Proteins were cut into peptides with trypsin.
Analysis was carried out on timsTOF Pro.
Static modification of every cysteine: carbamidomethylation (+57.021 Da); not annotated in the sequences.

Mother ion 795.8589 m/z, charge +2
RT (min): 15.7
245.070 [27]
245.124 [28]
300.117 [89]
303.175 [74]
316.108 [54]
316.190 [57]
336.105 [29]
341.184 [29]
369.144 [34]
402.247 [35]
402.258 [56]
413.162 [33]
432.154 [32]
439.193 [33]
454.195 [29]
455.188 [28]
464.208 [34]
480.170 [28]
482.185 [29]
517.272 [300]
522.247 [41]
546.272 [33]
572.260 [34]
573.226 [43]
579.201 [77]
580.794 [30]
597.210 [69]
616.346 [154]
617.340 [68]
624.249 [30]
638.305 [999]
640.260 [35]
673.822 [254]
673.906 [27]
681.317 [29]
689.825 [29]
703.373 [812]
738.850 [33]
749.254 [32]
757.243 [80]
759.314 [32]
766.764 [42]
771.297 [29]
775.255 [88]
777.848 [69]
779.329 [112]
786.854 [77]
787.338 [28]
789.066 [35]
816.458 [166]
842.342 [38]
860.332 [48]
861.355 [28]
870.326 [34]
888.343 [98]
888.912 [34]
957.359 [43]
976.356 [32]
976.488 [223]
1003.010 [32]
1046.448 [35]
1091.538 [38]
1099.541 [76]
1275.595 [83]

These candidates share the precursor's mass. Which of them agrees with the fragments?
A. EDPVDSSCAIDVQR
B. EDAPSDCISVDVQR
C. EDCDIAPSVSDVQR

B, which is EDAPSDCISVDVQR.

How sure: near certain
What each peak is: y11²⁺ = 638.305; y6 = 703.373; y4 = 517.272; y12²⁺ = 673.822; y8 = 976.488; y7 = 816.458; y5 = 616.346; b8 = 888.343; internal PSD = 300.117; b7 = 775.255; y11 = 1275.595; b7-H2O = 757.243; precursor-H2O²⁺ = 786.854; y2 = 303.175; b6-H2O = 597.210; b3 = 316.108; b9-H2O = 957.359; y3 = 402.247; b8-H2O = 870.326; b4 = 413.162; b5-H2O = 482.185; precursor-NH3²⁺ = 787.338